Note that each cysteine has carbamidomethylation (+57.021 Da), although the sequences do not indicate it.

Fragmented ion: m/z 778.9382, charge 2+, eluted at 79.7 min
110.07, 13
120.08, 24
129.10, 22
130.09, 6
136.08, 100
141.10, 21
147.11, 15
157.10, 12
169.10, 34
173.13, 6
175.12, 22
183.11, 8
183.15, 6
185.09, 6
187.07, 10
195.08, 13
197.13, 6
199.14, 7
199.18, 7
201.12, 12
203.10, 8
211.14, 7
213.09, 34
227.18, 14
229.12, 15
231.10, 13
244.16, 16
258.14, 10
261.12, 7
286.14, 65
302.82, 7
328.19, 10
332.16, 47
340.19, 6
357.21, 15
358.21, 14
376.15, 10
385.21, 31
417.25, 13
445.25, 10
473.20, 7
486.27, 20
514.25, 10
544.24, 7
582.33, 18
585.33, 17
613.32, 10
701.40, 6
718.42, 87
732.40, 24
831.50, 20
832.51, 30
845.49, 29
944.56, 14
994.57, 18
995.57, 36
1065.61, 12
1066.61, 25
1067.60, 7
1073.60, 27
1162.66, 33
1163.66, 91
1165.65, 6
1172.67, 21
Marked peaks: [(147.11, "y(1)"), (244.16, "y(2)"), (358.21, "y(3)"), (486.27, "y(5)"), (585.33, "y(6)"), (732.40, "y(7)"), (845.49, "y(8)"), (944.56, "y(9)"), (1073.60, "y(10)"), (1172.67, "y(11)"), (157.10, "b(2)"), (286.14, "b(3)"), (385.21, "b(4)"), (613.32, "b(6)"), (130.09, "y(1)-NH3"), (129.10, "a(2)"), (258.14, "a(3)"), (357.21, "a(4)"), (328.19, "internal-EVV"), (417.25, "internal-IFVG"), (120.08, "imm F")]
Peptide candidates: {"VGEVVEVIFVGANPK": 0.99}
Modifications: none
Error: +0.5 ppm
Backbone bonds with an ion: 12 of 14
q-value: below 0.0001
From protein: Neutral ceramidase (Asah2, Q9JHE3)
Residues: 644-658
Organism: Mus musculus
Another precursor seems to contribute: ETYPAYLPLYVAR, 2+, precursor 778.41. Ions: y(1) 175.12, b(2) 231.10, y(6) 718.42, y(7) 831.50, y(8) 994.57, y(9) 1065.61, y(10) 1162.66

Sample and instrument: The specimen is from Mus musculus. Recorded for this sample: strain: C57BL/6; material: jejunum enterocytes. The peptides come from proteins digested with trypsin. Ions fragmented via HCD.